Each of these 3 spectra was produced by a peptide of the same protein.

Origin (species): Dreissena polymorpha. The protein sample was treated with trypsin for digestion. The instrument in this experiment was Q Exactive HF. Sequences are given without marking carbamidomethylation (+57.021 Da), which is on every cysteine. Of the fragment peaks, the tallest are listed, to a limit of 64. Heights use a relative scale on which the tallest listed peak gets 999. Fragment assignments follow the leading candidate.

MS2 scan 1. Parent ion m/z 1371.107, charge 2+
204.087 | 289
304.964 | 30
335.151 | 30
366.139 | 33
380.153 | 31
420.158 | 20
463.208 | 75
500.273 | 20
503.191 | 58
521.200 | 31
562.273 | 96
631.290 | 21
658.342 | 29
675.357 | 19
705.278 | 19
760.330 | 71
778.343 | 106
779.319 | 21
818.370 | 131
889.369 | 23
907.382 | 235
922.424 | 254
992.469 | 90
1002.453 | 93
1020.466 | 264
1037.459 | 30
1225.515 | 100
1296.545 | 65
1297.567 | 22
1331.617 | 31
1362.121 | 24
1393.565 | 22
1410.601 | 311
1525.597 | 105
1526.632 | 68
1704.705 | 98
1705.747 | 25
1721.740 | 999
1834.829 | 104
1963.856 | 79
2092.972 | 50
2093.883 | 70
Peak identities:
335.151	y2 +CR
463.208	y3 +Q
562.273	y4 +V
675.357	y5 +I
922.424	y7 +CS
1037.459	y8 +D
1225.515	y10 +GM
1296.545	y11 +A
1410.601	y12 +N
1525.597	y13 +D
1721.740	y15 +PV
1834.829	y16 +I
1963.856	y17 +E
420.158	b4
521.200	b5 +T
778.343	b7 +KE
907.382	b8 +E
1020.466	b9 +I
1331.617	b12 +PVD
658.342	y5-NH3
1393.565	y12-NH3
1704.705	y15-NH3
503.191	b5-H2O
631.290	b6-H2O
760.330	b7-H2O
889.369	b8-H2O
1002.453	b9-H2O
992.469	a9
1362.121	p-H2O^2
500.273	internal KEEI
Proposed sequence: TTCGTKEEIPVDNAGMDCSIVQCR
ID confidence: 99%
Other candidates: n/a

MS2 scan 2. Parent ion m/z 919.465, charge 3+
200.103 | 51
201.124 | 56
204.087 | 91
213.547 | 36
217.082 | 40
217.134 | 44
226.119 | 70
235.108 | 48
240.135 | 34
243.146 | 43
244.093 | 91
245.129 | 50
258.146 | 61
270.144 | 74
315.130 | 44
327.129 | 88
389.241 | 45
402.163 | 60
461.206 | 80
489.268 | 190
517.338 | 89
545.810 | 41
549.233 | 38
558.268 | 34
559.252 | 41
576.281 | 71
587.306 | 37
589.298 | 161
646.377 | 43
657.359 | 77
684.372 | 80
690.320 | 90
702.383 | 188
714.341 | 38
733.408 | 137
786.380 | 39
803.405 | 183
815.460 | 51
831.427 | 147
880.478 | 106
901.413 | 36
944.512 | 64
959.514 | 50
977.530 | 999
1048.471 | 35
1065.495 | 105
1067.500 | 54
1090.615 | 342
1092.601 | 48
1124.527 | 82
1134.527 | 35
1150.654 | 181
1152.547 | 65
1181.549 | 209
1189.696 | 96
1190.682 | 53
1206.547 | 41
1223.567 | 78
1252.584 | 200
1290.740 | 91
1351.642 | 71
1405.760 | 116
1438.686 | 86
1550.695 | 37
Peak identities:
389.241	y3 +LEK
517.338	y4 +K
646.377	y5 +E
733.408	y6 +S
880.478	y7 +F
977.530	y8 +P
489.268	y8^2
1090.615	y9 +L
545.810	y9^2
1189.696	y10 +V
1290.740	y11 +T
1405.760	y12 +D
576.281	b5
690.320	b6 +N
803.405	b7 +I
1065.495	b9 +DF
1152.547	b10 +S
1223.567	b11 +A
1351.642	b12 +Q
258.146	y2-H2O
959.514	y8-H2O
558.268	b5-H2O
559.252	b5-NH3
786.380	b7-NH3
901.413	b8-NH3
1048.471	b9-NH3
1134.527	b10-H2O
1206.547	b11-NH3
1550.695	b14-NH3
200.103	internal AQ
201.124	internal TV
217.082	internal DT
217.134	internal PF-CO
235.108	internal FS
243.146	internal NK
244.093	internal EN
245.129	internal PF
315.130	internal AQD
402.163	internal SAQD
461.206	internal PFSE
589.298	internal PFSEK
702.383	internal PFSEKL
Proposed sequence: GFNKENIDFSAQDTVLPFSEKLEK
ID confidence: 99%
Other candidates: n/a

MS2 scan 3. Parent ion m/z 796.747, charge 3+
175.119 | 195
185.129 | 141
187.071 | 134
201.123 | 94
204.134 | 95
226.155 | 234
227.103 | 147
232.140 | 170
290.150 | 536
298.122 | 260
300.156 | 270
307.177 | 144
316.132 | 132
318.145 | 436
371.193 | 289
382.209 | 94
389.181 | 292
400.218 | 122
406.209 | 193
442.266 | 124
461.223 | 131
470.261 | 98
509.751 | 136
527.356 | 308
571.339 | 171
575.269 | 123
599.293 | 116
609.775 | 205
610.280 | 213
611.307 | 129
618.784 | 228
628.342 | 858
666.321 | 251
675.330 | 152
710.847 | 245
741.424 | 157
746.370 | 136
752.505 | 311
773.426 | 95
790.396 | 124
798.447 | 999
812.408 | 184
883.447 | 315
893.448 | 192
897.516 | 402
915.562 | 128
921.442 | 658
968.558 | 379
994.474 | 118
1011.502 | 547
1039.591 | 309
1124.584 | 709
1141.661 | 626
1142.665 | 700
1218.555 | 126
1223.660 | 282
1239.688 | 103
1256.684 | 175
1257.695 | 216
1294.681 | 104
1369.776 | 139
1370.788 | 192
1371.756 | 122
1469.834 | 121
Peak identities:
175.119	y1 +R
232.140	y2 +G
628.342	y6
741.424	y7 +L
798.447	y8 +G
897.516	y9 +V
968.558	y10 +A
1039.591	y11 +A
790.396	b6
921.442	b7 +M
461.223	b7^2
509.751	b8^2 +P
575.269	b9^2 +M
618.784	b10^2 +S
675.330	b11^2 +L
710.847	b12^2 +A
746.370	b13^2 +A
611.307	y6-NH3
1218.555	b10-H2O
609.775	b10-H2O^2
610.280	b10-NH3^2
666.321	b11-H2O^2
893.448	a7
298.122	internal PMS-H2O
316.132	internal PMS
Proposed sequence: HRLYYGMPMSLAAVGLPGLEGR
ID confidence: 99%
Other candidates: n/a
Looks chimeric with: GELAVIQANVFNYR (2+), giving b2 187.071, b3 300.156, b4 371.193, b5 470.261, y4 599.293, y6 812.408, y7 883.447, y8 1011.502, y9 1124.584, y10 1223.660

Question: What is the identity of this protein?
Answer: Uncharacterized protein (DPMN_108189, A0A9D4QKP6).

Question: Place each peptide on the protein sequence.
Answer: HRLYYGMPMSLAAVGLPGLEGR (51-72), TTCGTKEEIPVDNAGMDCSIVQCR (826-849), GFNKENIDFSAQDTVLPFSEKLEK (946-969).

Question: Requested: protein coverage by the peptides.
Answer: Coverage by residue: 70 of 1010 (7%).